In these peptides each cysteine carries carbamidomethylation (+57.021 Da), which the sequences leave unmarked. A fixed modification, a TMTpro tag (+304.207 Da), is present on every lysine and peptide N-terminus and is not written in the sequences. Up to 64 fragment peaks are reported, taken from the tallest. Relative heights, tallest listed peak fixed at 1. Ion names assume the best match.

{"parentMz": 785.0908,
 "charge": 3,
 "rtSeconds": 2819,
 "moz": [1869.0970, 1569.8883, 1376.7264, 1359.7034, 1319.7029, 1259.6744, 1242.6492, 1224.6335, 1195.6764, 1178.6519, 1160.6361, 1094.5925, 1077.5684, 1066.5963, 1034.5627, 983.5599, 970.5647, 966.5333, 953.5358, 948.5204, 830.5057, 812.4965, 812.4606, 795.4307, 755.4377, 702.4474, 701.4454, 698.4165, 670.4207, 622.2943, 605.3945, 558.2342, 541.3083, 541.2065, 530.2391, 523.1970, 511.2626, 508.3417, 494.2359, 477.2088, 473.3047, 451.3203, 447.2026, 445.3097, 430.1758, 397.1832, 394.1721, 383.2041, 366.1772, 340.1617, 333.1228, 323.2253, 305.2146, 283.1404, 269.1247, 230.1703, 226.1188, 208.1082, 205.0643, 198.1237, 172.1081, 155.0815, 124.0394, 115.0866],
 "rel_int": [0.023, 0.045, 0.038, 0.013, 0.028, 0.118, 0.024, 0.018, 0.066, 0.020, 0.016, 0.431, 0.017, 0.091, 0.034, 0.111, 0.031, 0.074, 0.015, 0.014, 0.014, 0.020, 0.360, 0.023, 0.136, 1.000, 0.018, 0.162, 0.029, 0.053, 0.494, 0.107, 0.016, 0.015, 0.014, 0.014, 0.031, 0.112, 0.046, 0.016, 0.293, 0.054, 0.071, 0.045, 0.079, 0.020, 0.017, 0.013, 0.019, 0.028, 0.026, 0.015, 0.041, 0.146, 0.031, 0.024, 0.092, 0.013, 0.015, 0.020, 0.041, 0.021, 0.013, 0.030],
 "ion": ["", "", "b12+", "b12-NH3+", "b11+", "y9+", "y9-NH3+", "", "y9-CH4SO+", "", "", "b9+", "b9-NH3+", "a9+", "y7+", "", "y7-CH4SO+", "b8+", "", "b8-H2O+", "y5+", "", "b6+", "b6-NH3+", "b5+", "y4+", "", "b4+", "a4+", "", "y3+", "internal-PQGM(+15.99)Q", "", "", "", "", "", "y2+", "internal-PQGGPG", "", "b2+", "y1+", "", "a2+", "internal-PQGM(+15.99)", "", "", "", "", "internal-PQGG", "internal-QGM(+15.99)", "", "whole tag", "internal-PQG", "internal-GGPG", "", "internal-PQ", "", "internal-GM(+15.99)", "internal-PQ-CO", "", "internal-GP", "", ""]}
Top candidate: PAPQGGPGQPQGM(+15.99)QPPGK - 0.99
Elemental formula: C90[13C]14H167N25[15N]4O30S
Error: +0.0 ppm
Explained intensity: 86%
Bond coverage: 13 of 17
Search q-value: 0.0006
Protein: Synapsin-2 (Syn2, Q63537)
Neutral mass: 2352.251 Da
Residues whose order the peaks leave open: P1-A2, P3-Q4, P7-G8, P10-Q11

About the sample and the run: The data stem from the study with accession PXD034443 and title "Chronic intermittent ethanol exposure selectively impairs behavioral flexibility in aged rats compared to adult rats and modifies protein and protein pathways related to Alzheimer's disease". The sample material stems from Rattus norvegicus. Young adult (8 weeks) and aged (70 weeks) rats received ethanol or water by gavage every other day ten times, then were tested for spatial memory and behavioral flexibility. Hippocampal proteomes and phosphoproteomes were compared between ethanol- and water-treated rats within each age group using TMTpro multiplexing, with one plex per age group fractionated into many runs. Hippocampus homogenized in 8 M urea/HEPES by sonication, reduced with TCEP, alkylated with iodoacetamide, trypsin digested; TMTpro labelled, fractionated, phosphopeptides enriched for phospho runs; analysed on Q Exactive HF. Sample details: material: hippocampus; time: young adult (8 weeks old at start); tmt mix: ethanol gavage and water gavage rats; fraction: 3. Protease: trypsin. The instrument was Q Exactive HF.